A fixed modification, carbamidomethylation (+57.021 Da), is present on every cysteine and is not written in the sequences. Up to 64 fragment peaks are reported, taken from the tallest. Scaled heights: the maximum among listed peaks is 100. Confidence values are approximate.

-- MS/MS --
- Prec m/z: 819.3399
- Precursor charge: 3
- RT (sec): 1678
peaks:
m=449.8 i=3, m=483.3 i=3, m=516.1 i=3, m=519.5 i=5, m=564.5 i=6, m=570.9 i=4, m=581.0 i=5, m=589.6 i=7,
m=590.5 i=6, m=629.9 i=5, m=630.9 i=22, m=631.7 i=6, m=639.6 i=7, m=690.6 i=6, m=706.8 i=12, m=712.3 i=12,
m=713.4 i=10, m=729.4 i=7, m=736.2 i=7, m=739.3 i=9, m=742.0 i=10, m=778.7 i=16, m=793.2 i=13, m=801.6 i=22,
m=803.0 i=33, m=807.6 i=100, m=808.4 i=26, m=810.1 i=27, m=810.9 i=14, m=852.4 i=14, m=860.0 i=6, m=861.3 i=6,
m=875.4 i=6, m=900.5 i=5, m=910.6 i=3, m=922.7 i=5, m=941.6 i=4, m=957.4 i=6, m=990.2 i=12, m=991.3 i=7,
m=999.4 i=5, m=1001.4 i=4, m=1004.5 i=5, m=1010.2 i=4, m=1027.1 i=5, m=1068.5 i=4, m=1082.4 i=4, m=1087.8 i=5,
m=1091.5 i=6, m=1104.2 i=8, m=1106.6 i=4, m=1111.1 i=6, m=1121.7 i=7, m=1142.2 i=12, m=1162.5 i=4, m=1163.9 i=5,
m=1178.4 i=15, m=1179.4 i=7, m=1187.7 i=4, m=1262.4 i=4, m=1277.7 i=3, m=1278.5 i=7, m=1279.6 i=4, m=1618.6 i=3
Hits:
1. TIM[Oxidation]VNYNPETVSTDYDM[Oxidation]CDR	very high
Molecular formula: C100H154N26O40S3; Calculated monoisotopic mass: 2454.9978 Da; Precursor mass error: +0.0 ppm; Share of listed intensity explained: 25%; Cleavages seen: 8 of 19
Matched peaks:
y13^2+: 803.0
b11-H2O^2+ or y10-NH3^2+: 630.9
y9: 1178.4
b7: 852.4
y7: 990.2
y5: 712.3
b11: 1278.5
y7 M+1: 991.3
y6: 875.4
y8: 1091.5
y14^2+: 860.0
b10-NH3: 1162.5
b11 M+1: 1279.6
y15^2+: 941.6

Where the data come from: Material from Xenopus laevis was analysed. Sample conditions: material: oocytes; extract: glutathione pull-down, in-gel tryptic digest. Digested with trypsin. Run on LTQ Orbitrap Velos. Low-resolution MS/MS; allow 0.5 m/z on fragment masses.